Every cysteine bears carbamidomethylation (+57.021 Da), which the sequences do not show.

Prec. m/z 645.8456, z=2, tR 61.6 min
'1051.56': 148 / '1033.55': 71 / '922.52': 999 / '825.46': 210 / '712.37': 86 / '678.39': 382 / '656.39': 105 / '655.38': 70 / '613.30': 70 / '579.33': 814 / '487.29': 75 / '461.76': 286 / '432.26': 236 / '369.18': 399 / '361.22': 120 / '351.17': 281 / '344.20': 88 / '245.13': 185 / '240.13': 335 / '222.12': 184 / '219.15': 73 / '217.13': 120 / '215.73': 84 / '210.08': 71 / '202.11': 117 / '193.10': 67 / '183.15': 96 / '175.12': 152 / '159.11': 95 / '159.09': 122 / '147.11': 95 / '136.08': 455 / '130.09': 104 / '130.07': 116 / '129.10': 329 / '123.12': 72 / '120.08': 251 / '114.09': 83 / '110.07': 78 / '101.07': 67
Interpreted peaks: 922.52: y8, 579.33: y5, 369.18: b3, 678.39: y6, 240.13: b2, 461.76: y8^2, 351.17: b3-H2O, 120.08: imm(F), 432.26: y4, 825.46: y7, 245.13: internal-PF, 222.12: b2-H2O, 175.12: y1, 1051.56: y9, 217.13: internal-PF-CO, 361.22: y3, 344.20: y3-NH3, 712.37: b6, 1033.55: y9-H2O, 613.30: b5, 101.07: imm(Q)
Rank 1: [-17.0265]-QKEPFVFASVR 99%
Modifications: cyclisation to pyroglutamate on the N-terminus
Theoretical neutral mass: 1289.6768 Da
Precursor error: -0.1 ppm
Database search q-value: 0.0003
Protein: Neurochondrin (Ncdn, Q9Z0E0)
Residues: 387-397
Taxon: Mus musculus
Precursor neutral mass: 1289.677 Da
Stretches of unproven order: Q1-K2, S9-V10

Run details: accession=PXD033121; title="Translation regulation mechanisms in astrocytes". Source species: Mus musculus. Protease used: trypsin. Acquisition details: instrument Q Exactive HF, fragmentation HCD.